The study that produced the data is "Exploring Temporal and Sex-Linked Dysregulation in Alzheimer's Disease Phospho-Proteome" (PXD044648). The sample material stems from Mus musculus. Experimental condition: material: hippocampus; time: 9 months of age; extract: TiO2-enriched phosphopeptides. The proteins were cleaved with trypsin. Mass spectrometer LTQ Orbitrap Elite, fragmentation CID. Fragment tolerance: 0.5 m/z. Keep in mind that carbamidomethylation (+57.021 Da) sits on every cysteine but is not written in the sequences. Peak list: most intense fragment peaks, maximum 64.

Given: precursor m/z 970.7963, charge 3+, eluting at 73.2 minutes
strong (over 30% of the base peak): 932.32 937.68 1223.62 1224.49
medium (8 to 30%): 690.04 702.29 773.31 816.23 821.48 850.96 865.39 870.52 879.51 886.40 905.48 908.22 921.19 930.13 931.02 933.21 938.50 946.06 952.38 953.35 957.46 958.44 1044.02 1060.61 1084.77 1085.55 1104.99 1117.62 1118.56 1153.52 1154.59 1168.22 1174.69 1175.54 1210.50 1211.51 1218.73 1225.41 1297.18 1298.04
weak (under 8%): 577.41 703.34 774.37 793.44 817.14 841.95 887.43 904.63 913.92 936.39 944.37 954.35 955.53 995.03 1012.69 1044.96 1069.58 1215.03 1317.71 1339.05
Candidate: SEEETS[Phospho]PLVTHQNPAGPVAIAPELESK - favoured / S[Phospho]EEETSPLVTHQNPAGPVAIAPELESK - outside chance / SEEET[Phospho]SPLVTHQNPAGPVAIAPELESK - outside chance
Positional isomers that this scan does not fully resolve.
Source protein: Neutral amino acid transporter A (Slc1a4, O35874)
Neutral mass: 2909.367 Da
Annotated peaks for the leading candidate: 702.29 = y6 | 773.31 = y7 | 886.40 = y8 | 957.46 = y9 | 1210.50 = y12 | 690.04 = y14++ | 930.13 = y18++ | 1084.77 = y21++ | 1168.22 = y22++ | 1218.73 = y23++ | 953.35 = b8 | 850.96 = b15++ | 1069.58 = b20++ | 841.95 = b15-H2O++ | 1060.61 = b20-H2O++ | 870.52 = b16-H2O++ or y17-H2O++ | 879.51 = y17++ or b16++ | 1104.99 = b21++ or b22-H3PO4++ | 1153.52 = y11 or b22++ | 937.68 = p-H3PO4+++ | 703.34 = y6 isotope | 774.37 = y7 isotope | 887.43 = y8 isotope | 1211.51 = y12 isotope